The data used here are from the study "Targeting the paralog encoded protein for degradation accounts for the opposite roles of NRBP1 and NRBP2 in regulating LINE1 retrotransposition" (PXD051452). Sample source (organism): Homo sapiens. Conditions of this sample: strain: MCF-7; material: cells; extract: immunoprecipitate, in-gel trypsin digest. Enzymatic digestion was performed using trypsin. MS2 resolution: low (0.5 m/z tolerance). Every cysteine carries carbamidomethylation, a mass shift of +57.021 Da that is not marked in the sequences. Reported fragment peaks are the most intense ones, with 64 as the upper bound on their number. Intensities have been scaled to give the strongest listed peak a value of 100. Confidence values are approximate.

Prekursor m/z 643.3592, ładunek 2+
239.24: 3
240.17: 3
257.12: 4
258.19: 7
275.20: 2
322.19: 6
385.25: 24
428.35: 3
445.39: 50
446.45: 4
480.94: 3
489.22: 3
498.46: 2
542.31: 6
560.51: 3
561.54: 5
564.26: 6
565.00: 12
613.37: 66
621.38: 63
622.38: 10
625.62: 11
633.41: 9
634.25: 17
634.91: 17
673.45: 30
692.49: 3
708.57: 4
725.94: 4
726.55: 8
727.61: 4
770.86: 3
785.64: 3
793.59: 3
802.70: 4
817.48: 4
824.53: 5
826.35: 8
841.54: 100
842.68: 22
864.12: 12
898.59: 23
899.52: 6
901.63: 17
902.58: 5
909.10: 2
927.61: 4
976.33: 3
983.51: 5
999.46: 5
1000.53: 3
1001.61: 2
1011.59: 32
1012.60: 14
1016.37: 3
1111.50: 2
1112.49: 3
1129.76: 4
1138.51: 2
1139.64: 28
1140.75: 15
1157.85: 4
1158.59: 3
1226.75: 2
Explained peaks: 258.19 y(2)-NH3, 275.20 y(2), 385.25 b(3), 428.35 y(4)-NH3, 445.39 y(4), 446.45 y(4) isotope, 498.46 b(4), 542.31 y(5)-H2O, 560.51 y(5), 613.37 b(5), 634.25 prec-H2O^2+, 673.45 y(6), 708.57 b(6)-H2O, 726.55 b(6), 727.61 b(6) isotope, 824.53 b(7)-NH3, 841.54 b(7), 842.68 b(7) isotope, 898.59 b(8), 899.52 b(8) isotope, 901.63 y(8), 902.58 y(8) isotope, 1011.59 b(9), 1012.60 b(9) isotope, 1129.76 y(10), 1139.64 b(10), 1140.75 b(10) isotope
Assignment: RLDLDIDGLQK - 99%
Formula: C55H96N16O19
Bond coverage: 9 of 10
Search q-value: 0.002
From protein: Centriolar coiled-coil protein of 110 kDa (CCP110, O43303)
Residues: 587-597
Protein's organism: Homo sapiens